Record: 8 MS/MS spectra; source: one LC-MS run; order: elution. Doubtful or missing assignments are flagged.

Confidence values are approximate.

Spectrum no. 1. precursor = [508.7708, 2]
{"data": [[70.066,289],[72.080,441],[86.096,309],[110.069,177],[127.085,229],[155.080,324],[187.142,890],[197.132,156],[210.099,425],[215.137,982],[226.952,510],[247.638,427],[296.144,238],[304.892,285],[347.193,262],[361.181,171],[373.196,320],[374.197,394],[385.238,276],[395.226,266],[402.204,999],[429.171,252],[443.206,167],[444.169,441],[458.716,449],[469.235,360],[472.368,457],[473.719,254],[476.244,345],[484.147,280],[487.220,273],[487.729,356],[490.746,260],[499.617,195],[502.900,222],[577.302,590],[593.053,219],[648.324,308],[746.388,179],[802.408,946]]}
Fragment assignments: 70.066 [imm P] | 86.096 [imm L/I] | 187.142 [a2] | 197.132 [b2-18] | 215.137 [b2] | 373.196 [y7^2] | 476.244 [y4] | 577.302 [y5] | 648.324 [y6] | 802.408 [y8]
Sequence: LTGPATETAR (very high, 99%)
Cleavages seen: 5 of 9
Order taken from the database: L1-T2, E7-R10

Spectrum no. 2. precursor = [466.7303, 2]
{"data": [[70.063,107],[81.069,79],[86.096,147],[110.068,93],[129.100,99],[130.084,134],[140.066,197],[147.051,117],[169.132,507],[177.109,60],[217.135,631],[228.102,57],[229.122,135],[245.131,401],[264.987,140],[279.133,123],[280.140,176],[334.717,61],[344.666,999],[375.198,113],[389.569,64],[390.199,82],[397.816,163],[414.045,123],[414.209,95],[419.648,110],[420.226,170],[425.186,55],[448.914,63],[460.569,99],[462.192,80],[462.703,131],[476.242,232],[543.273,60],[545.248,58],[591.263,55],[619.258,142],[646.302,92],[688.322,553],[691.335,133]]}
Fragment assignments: 70.063 [imm P] | 86.096 [imm L/I] | 217.135 [a2] | 245.131 [b2] | 344.666 [y6^2] | 375.198 [y3] | 476.242 [y4] | 591.263 [y5] | 688.322 [y6]
Sequence: LMPDTAER (very high, 98%)
Cleavages seen: 4 of 7
Order taken from the database: L1-M2, A6-R8

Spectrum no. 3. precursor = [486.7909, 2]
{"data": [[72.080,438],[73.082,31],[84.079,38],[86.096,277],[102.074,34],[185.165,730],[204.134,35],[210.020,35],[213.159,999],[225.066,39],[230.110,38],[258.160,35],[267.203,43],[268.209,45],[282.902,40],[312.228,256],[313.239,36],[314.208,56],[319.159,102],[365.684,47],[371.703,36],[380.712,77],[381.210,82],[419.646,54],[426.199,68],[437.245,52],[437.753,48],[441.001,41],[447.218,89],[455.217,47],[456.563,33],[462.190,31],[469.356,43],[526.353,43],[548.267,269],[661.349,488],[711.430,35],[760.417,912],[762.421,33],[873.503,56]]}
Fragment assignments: 72.080 [imm V] | 73.082 [imm V iso1] | 86.096 [imm L/I] | 185.165 [a2] | 213.159 [b2] | 312.228 [b3] | 314.208 [internal VLT] | 319.159 [y3] | 371.703 [y8-18^2] | 380.712 [y8^2] | 447.218 [y5] | 526.353 [b5] | 548.267 [y6] | 661.349 [y7] | 711.430 [b8] | 760.417 [y8] | 873.503 [y9]
Sequence: VLVLTGAGDK (very high, 99%)
Cleavages seen: 7 of 9
Order taken from the database: G6-A7, D9-K10

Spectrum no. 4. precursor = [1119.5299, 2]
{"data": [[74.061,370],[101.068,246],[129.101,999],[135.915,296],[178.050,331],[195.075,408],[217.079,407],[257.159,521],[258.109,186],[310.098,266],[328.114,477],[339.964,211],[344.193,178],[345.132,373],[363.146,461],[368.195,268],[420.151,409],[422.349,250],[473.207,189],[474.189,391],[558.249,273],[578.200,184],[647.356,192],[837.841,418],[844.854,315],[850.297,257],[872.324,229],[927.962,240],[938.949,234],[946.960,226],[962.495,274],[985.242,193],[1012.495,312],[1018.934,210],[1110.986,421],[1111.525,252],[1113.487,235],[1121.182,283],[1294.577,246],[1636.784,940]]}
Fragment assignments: 74.061 [imm T] | 217.079 [b2] | 328.114 [b3-18] | 474.189 [b4] | 946.960 [y16^2] | 962.495 [y8] | 1636.784 [y14]
Sequence: (ac)-SSEQKPFVTDDTQVQTETR (high, 90%)
Cleavages seen: 5 of 18
Order taken from the database: S1-S2, P6-D11, T12-R19

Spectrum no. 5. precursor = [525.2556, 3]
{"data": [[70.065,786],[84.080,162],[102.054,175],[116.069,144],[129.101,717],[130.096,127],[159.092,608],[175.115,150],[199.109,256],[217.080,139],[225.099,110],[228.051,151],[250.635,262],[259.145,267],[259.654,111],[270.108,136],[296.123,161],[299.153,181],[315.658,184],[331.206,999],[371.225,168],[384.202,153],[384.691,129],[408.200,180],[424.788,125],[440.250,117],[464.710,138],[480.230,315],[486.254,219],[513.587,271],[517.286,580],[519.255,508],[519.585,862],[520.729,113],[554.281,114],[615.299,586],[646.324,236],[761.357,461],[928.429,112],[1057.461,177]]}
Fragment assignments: 70.065 [imm P] | 84.080 [imm K-17] | 102.054 [imm E] | 159.092 [imm W] | 175.115 [y1] | 199.109 [internal PT] | 217.080 [internal TD] | 250.635 [y4-17^2] | 259.145 [y4^2] | 299.153 [b5-18^2] | 331.206 [y3] | 371.225 [b3] | 464.710 [b8^2] | 480.230 [y8^2] | 486.254 [b4] | 517.286 [y4] | 519.255 [prec-18^3] | 519.585 [prec-17^3] | 520.729 [b9-17^2] | 615.299 [b5] | 646.324 [y5] | 761.357 [y6] | 928.429 [b8] | 1057.461 [b9]
Sequence: KELDEPTDEWGVR (very high, 99%)
Cleavages seen: 8 of 12
Order taken from the database: K1-L3, P6-T7, G11-V12

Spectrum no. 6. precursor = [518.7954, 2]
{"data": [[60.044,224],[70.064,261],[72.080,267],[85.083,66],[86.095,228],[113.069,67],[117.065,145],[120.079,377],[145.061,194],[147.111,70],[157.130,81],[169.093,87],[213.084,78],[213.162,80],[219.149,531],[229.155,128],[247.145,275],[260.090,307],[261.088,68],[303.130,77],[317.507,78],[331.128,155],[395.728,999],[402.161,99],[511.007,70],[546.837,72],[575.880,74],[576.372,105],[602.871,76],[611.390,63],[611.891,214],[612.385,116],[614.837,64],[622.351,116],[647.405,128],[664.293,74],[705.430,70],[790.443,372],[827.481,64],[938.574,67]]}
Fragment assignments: 70.064 [imm P] | 72.080 [imm V] | 86.095 [imm L/I] | 120.079 [imm F] | 147.111 [y1] | 219.149 [a2] | 247.145 [b2] | 395.728 [y7^2] | 622.351 [y5] | 790.443 [y7]
Sequence: FVPAIQYAK (moderate, 80%); alternatively anything else (very low, 20%)

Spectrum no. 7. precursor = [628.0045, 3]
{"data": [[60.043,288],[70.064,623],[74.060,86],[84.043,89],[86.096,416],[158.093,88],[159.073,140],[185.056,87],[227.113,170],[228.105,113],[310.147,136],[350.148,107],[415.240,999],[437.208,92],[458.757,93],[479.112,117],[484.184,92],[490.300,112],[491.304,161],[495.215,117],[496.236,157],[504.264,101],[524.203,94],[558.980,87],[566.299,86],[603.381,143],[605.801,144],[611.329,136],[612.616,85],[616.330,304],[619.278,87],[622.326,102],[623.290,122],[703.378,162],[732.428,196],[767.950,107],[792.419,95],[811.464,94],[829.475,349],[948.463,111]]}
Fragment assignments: 60.043 [imm S] | 70.064 [imm P] | 74.060 [imm T] | 84.043 [imm E-18] | 86.096 [imm L/I] | 158.093 [y1-17] | 415.240 [y7^2] | 458.757 [y8^2] | 490.300 [y4] | 495.215 [b4] | 603.381 [y5] | 622.326 [prec-17^3] | 703.378 [b6-18] | 732.428 [y6] | 792.419 [b7] | 811.464 [y7-18] | 829.475 [y7] | 948.463 [b9-18]
Sequence: EVEHILASSSPELTTLR (high, 90%)
Cleavages seen: 7 of 16
Order taken from the database: E1-H4, I5-A7, T14-R17

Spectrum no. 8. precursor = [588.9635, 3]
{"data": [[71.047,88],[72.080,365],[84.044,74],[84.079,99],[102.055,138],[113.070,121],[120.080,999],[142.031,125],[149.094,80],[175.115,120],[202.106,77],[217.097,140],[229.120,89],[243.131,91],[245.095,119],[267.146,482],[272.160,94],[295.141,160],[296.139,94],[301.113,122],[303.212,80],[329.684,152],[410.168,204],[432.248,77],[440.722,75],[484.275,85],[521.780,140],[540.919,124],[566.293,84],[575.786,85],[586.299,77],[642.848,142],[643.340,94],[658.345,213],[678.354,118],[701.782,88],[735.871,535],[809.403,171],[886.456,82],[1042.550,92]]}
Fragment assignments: 72.080 [imm V] | 84.044 [imm E-18] | 84.079 [imm K-17] | 102.055 [imm E] | 120.080 [imm F] | 175.115 [y1] | 243.131 [internal LE] | 267.146 [a2] | 295.141 [b2] | 303.212 [y2] | 329.684 [y5^2] | 410.168 [b3] | 432.248 [y3] | 521.780 [y9^2] | 586.299 [y10^2] | 642.848 [y11^2] | 658.345 [y5] | 678.354 [y12^2] | 735.871 [y13^2] | 809.403 [y14^2] | 886.456 [y7] | 1042.550 [y9]
Sequence: FFDALEGVIDPEEKR (very high, 99%)
Cleavages seen: 11 of 14
Order taken from the database: G7-V8, I9-D10, P11-E12

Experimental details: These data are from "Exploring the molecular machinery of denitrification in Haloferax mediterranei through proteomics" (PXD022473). The biological material was derived from Haloferax mediterranei ATCC 33500. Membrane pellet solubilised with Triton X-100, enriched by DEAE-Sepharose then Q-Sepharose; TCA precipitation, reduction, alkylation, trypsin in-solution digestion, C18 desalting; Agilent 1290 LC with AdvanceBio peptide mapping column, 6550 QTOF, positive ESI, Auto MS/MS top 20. The sample: strain: R-4 (ATCC 33500); material: membrane fraction (detergent micelles); genotype: wild type; treatment: anaerobic with 50 mM nitrate (denitrifying); time: 6 days anaerobic incubation; medium: 20% salt water with 0.5% yeast extract; extract: Triton X-100 solubilised membrane proteins; method: reversed-phase peptide LC, positive ESI QTOF, Auto MS/MS. The proteins underwent trypsin digestion. Fragmentation method: CID.